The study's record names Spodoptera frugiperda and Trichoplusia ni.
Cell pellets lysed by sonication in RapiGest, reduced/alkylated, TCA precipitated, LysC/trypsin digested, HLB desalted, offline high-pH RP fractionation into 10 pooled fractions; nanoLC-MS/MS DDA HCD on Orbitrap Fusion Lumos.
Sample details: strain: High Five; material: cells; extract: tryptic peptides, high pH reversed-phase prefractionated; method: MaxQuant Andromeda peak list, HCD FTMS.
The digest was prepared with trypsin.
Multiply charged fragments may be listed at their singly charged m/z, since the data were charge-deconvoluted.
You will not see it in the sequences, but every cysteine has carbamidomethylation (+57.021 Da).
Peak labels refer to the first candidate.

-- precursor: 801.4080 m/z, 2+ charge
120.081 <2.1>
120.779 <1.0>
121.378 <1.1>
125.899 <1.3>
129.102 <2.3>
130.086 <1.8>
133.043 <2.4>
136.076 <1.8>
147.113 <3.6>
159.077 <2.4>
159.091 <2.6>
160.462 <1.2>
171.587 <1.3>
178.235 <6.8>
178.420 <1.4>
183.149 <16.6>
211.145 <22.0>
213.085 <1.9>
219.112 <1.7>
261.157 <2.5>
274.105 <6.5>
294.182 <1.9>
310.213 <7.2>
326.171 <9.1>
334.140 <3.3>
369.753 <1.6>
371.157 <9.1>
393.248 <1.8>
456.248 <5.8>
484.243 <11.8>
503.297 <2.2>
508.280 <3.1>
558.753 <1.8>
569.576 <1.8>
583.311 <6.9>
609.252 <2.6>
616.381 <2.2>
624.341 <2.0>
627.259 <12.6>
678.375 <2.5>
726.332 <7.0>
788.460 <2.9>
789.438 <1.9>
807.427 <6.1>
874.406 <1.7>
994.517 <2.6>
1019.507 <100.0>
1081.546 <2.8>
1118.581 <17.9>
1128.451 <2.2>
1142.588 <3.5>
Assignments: 147.113 [y1 +K] | 294.182 [y2 +F] | 393.248 [y3 +V] | 508.280 [y4 +D] | 678.375 [y6 +GL] | 807.427 [y7 +E] | 1019.507 [y9 +PD] | 1118.581 [y10 +V] | 159.077 [b2 +SA] | 274.105 [b3 +D] | 371.157 [b4 +P] | 484.243 [b5 +I] | 583.311 [b6 +V] | 129.102 [y1-H2O] | 130.086 [y1-NH3] | 456.248 [a5] | 183.149 [int. PI-CO] | 211.145 [int. PI] | 310.213 [int. PIV] | 326.171 [int. DPI] | 120.081 [imm F]
Best match: SADPIVPDEGLDVFK, 99%
Modified residues: none
Molecular formula: C72H112N16O25
Monoisotopic mass: 1600.7985 Da
Mass error: +1.9 ppm
Bonds covered: 11 of 14
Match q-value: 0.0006
Source protein: Plexin domain-containing protein 2 (LOC113503654, A0A7E5WMB2)
Protein positions: 129-143
Neutral mass: 1600.801 Da
Specificity: one end was not made by the enzyme
Order not shown by the fragments: S1-A2, P7-D8, G10-L11